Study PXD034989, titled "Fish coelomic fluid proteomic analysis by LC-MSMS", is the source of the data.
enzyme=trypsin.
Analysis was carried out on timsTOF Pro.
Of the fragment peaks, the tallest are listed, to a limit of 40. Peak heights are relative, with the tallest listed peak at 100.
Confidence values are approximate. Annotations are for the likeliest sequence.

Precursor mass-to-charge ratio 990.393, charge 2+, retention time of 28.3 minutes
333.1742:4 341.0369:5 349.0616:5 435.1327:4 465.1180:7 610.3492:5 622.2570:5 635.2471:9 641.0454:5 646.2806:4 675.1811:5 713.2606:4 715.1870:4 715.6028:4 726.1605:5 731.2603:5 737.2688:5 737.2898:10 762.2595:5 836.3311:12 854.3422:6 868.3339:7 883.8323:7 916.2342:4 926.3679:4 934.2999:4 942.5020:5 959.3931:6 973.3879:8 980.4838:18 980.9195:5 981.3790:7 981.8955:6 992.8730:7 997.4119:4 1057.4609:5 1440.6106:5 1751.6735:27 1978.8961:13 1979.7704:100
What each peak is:
y5: 622.2570
y6: 737.2898
y8: 997.4119
y15: 1751.6735
b8: 854.3422
y13-CH4SO: 1440.6106
b8-H2O: 836.3311
Top candidate: EVSC[Carbamidomethyl]GTGYELM[Oxidation]DSNNC[Carbamidomethyl]K (90%)
Modifications: carbamidomethylation on C4, oxidation on M11 and carbamidomethylation on C16
Formula: C77H122N22O33S3
Calculated mass: 1978.7707 Da
Backbone bonds with an ion: 5 of 16
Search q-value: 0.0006
Neutral mass: 1978.771 Da